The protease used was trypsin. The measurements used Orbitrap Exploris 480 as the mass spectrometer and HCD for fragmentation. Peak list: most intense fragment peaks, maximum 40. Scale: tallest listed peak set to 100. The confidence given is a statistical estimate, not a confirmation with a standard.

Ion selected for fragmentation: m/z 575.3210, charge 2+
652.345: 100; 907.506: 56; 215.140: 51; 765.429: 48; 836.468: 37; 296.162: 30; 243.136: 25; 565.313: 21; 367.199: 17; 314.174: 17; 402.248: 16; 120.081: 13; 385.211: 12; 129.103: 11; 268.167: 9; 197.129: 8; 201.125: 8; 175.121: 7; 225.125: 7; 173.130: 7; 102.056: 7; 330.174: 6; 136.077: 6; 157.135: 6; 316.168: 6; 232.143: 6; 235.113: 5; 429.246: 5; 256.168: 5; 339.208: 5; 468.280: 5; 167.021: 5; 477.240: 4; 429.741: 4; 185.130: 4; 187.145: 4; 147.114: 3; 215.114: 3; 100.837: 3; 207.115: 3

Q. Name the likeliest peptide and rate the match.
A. ELAAISYGIGR (prob. 99%)

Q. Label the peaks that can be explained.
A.
a1	102.056
immonium Y	136.077
LA-CO internal	157.135
IS-CO internal	173.130
y1	175.121
LA internal	185.130
IS internal	201.125
y2-NH3	215.114
a2	215.140
b2-H2O	225.125
y2	232.143
b2	243.136
LAA internal	256.168
b3-H2O	296.162
b3	314.174
b4-H2O	367.199
b4	385.211
y4	402.248
y5	565.313
y6	652.345
y7	765.429
y8	836.468
y9	907.506

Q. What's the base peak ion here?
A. The peak at m/z 652.345 is the ion y6, which here means the last 6 residues (SYGIGR), charge 1+.

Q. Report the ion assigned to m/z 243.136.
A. m/z 243.136 is identified as b2, representing the first 2 residues (EL), charge 1+.

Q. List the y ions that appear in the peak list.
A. y1, y2, y4, y5, y6, y7, y8 and y9.

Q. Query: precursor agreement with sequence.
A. Taking 575.3168 as the calculated m/z, the error equals +7.4 ppm.